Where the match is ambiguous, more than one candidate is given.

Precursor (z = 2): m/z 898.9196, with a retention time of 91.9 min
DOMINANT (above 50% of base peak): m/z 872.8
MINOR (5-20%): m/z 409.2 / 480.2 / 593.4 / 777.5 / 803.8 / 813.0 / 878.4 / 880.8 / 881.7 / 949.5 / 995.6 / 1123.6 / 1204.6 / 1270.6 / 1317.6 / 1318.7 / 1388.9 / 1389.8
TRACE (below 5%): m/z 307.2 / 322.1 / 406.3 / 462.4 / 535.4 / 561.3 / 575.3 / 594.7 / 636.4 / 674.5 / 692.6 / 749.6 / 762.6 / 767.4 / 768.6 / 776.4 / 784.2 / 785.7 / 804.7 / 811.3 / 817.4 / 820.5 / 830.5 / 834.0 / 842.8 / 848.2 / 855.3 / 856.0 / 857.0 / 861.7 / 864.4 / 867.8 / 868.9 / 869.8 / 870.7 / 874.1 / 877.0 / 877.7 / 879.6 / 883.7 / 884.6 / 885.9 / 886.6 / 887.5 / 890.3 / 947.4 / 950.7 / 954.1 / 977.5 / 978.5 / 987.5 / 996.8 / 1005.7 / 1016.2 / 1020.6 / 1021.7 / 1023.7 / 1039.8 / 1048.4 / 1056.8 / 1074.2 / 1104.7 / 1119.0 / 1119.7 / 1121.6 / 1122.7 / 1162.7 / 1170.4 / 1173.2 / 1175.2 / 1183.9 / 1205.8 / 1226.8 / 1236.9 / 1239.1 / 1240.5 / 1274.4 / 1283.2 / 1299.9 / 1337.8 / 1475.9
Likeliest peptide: [Carbamyl]-ETADTDTAEQVIASFR (prob. 85%)
Calculated monoisotopic mass: 1795.8224 Da | Mass error: +1.2 ppm | Explained intensity: 23% | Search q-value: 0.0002 | Protein match: Alpha-actinin-2 (Actn2, Q9JI91) | Species: Mus musculus | Observed mass: 1795.825 Da | Order not shown by the fragments: T2-D6, F15-R16
Peak identities: y2 322.1 | y3 409.2 | y4 480.2 | y5 593.4 | y6 692.6 | y7 820.5 | y10 1121.6 | y15 2+ 813.0 | b7 777.5 | b8 848.2 | b11 1204.6 | b12 1317.6 | b13 1388.9 | y10 isotope 1122.7 | b11 isotope 1205.8 | b12 isotope 1318.7 | b13 isotope 1389.8

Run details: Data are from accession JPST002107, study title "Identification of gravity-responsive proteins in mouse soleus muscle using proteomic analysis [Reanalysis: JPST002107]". The sample comes from Mus musculus. Sample conditions: strain: C57BL/6J; material: soleus muscle; treatment: hindlimb unloading. The proteins underwent trypsin digestion. What were the spectra measured on? LTQ Orbitrap Elite. Low-resolution MS/MS; allow 0.5 m/z on fragment masses.